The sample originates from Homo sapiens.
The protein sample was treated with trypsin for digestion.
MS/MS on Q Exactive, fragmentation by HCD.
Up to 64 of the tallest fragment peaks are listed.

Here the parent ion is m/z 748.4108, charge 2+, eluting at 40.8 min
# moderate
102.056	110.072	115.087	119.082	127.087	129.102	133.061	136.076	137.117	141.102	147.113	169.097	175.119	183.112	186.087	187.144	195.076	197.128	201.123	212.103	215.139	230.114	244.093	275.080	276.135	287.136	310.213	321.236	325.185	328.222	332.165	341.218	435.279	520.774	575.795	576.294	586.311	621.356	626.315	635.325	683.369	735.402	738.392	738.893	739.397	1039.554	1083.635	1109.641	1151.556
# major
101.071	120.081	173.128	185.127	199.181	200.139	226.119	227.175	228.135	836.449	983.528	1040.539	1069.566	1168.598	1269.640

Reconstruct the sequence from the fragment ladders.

Converting the precursor at m/z 748.4108 (2+) to neutral mass gives 1494.807 Da.

The y series is read from the C-terminus and starts from water plus a proton (19.018):
y1 185.127: +166.109 = R(+10.01)
y2 321.236: +136.109 = K(+8.01)
y3 435.279: +114.043 = N
y4 621.356: +186.077 = W
y5 735.402: +114.046 = N
y6 836.449: +101.047 = T
y8 1040.539: +204.090 = possibly F + G (order not shown)
y9 1168.598: +128.059 = Q
y10 1269.640: +101.042 = T
Intact peptide (MH+) less the final y ion: 226.17 = perhaps L/I + L/I

b ladder as read from the N-terminus, with a proton (1.007) as the base:
b2 227.175: +226.168 = perhaps L/I + L/I
b3 328.222: +101.047 = T

From these steps alone: {226.168}TQ{204.090}TNWNK[Label:13C(6)15N(2)]R[Label:13C(6)15N(4)].

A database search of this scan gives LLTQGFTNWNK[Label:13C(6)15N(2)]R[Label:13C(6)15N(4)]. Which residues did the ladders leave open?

226.168: LL, 226.168 by calculation
204.090: GF, 204.090 by calculation
Peptide mass: 1494.806 Da (calculated).

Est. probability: 99%
Labelled peaks: 101.07: immonium Q, 120.08: immonium F, 185.13: y1, 186.09: internal-QG, 187.14: internal-LT-CO, 197.13: internal-LT-H2O, 199.18: a2, 212.10: internal-TQ-H2O, 215.14: internal-LT, 227.18: b2, 230.11: internal-TQ, 287.14: internal-TQG, 310.21: b3-H2O, 321.24: y2, 328.22: b3, 435.28: y3, 520.77: y8++, 575.80: y9-H2O++, 576.29: y9-NH3++, 621.36: y4, 626.32: y10-H2O++, 635.33: y10++, 735.40: y5, 836.45: y6, 1040.54: y8, 1168.60: y9, 1269.64: y10